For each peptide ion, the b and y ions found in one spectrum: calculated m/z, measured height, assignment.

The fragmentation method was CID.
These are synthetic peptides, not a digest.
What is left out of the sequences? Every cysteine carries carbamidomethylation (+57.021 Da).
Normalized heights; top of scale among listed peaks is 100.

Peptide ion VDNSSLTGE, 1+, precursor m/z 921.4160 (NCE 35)
306.130 2 y(3)
329.146 2 b(3)
416.178 13 b(4)
419.214 22 y(4)
503.210 17 b(5)
506.246 44 y(5)
593.278 13 y(6)
616.294 100 b(6)
707.321 33 y(7)
717.341 89 b(7)
774.363 74 b(8)
822.348 13 y(8)

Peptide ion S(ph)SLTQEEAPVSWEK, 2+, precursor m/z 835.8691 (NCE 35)
276.155 4 y(2)
462.235 11 y(3)
469.169 3 b(4)
549.267 33 y(4)
597.228 7 b(5)
601.788 3 y(10)++
648.335 9 y(5)
652.312 5 y(11)++
708.854 5 y(12)++
726.271 4 b(6)
745.388 100 y(6)
752.370 3 y(13)++
816.425 56 y(7)
855.313 3 b(7)
926.350 7 b(8)
945.468 34 y(8)
1023.403 2 b(9)
1074.510 34 y(9)
1122.471 9 b(10)
1202.569 14 y(10)
1209.504 1 b(11)
1303.616 11 y(11)
1395.583 3 b(12)
1416.701 2 y(12)
1524.625 3 b(13)

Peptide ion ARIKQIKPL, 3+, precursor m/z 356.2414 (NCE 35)
132.102 10 y(1)
171.118 1 b(3)++
228.146 14 b(2)
229.155 39 y(2)
235.166 13 b(4)++
235.670 6 y(4)++
299.700 40 y(5)++
341.230 100 b(3)
355.737 3 b(6)++
420.289 41 y(7)++
468.311 34 b(8)++
469.325 75 b(4)
470.334 48 y(4)
498.340 2 y(8)++
597.383 5 b(5)
598.392 9 y(5)
710.467 3 b(6)

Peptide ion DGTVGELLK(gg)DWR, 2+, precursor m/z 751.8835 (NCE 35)
274.103 4 b(3)
361.198 100 y(2)
373.172 4 b(4)
430.193 3 b(5)
472.769 2 y(6)++
476.225 47 y(3)
514.275 1 b(9)++
537.291 2 y(7)++
559.236 6 b(6)
565.801 6 y(8)++
615.336 17 y(9)++
664.828 2 b(11)++
665.859 9 y(10)++
672.320 19 b(7)
694.370 49 y(11)++
718.363 77 y(4)
785.404 17 b(8)
831.447 55 y(5)
944.531 43 y(6)
1027.542 36 b(9)
1073.574 16 y(7)
1130.595 85 y(8)
1142.569 55 b(10)
1229.664 3 y(9)
1328.648 11 b(11)

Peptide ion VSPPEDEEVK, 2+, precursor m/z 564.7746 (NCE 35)
471.724 100 y(8)++
515.240 2 y(9)++
845.389 1 y(7)
942.441 4 y(8)